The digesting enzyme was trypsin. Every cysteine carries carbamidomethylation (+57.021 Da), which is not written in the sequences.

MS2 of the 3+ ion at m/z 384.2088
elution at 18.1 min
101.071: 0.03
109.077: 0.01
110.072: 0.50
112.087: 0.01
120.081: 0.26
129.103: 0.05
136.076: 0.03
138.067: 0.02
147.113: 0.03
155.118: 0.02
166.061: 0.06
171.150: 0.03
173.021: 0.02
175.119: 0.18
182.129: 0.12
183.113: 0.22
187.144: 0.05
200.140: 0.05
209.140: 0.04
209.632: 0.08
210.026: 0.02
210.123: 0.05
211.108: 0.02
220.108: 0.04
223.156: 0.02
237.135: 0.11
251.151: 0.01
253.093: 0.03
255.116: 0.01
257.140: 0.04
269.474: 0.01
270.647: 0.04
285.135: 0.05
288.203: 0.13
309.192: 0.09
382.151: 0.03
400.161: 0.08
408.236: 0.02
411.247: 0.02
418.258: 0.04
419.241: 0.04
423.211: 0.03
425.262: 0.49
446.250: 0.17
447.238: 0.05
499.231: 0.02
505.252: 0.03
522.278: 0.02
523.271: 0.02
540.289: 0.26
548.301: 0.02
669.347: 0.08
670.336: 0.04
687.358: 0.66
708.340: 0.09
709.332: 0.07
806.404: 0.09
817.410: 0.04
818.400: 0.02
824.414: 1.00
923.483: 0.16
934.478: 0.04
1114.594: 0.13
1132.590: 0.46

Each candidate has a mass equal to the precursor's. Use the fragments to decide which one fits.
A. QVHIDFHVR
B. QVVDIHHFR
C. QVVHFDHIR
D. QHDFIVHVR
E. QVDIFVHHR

Choice C, QVVHFDHIR. Matched b and y fragment ions: 3 for A, 3 for B, 8 for C, 2 for D and 3 for E.

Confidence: very strong
Interpreted peaks: y6 = 824.414; y5 = 687.358; imm. H = 110.072; y3 = 425.262; y4 = 540.289; imm. F = 120.081; y1 = 175.119; b4-H2O = 446.250; y7 = 923.483; y2 = 288.203; int VH = 237.135; y6-H2O = 806.404; b6-H2O = 708.340; b3-H2O = 309.192; int HFD = 400.161; y5-H2O = 669.347; b6-NH3 = 709.332; b2-H2O = 210.123; a2 = 200.140; int HF = 285.135; b4-NH3 = 447.238; int HF-CO = 257.140; int VH-CO = 209.140; y4++ = 270.647; y5-NH3 = 670.336; a1 = 101.071; b7-H2O++ = 423.211; int DH = 253.093; int VHFD = 499.231; y3-NH3 = 408.236; y4-H2O = 522.278; b2-NH3 = 211.108; int HI-CO = 223.156; imm. R-NH3 = 112.087; int HI = 251.151